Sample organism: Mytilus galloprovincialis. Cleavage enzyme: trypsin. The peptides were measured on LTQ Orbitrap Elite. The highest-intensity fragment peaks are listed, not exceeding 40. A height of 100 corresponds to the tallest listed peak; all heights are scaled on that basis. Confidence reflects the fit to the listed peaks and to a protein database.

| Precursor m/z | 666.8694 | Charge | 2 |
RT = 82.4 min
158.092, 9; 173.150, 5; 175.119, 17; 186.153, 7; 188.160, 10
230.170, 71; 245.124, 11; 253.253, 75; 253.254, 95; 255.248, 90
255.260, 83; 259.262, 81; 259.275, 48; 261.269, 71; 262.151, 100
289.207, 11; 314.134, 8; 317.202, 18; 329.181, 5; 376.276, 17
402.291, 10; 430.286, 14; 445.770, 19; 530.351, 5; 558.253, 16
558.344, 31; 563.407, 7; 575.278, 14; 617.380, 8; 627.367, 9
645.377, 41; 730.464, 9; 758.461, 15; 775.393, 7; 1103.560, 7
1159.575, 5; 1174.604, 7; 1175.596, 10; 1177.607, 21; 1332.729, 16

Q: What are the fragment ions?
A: 175.119 y1 +R, 262.151 y2 +S, 575.278 y5 +PTD, 775.393 y7 +SL, 317.202 b1 +[TMT6plex]-S, 430.286 b2 +L, 558.344 b3 +Q, 645.377 b4 +S, 758.461 b5 +L, 158.092 y1-NH3, 245.124 y2-NH3, 558.253 y5-NH3, 627.367 b4-H2O, 289.207 a1, 402.291 a2, 530.351 a3, 617.380 a4, 730.464 a5, 1332.729 prec, 314.134 internal PTD, 329.181 internal LQS, 230.170 cleaved tag

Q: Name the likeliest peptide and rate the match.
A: [TMT6plex]-SLQSLPTDSR
Reliability: 99%
Next best: none found

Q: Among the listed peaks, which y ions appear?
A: y1, y2, y5 and y7.

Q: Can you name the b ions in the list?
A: b1, b2, b3, b4 and b5.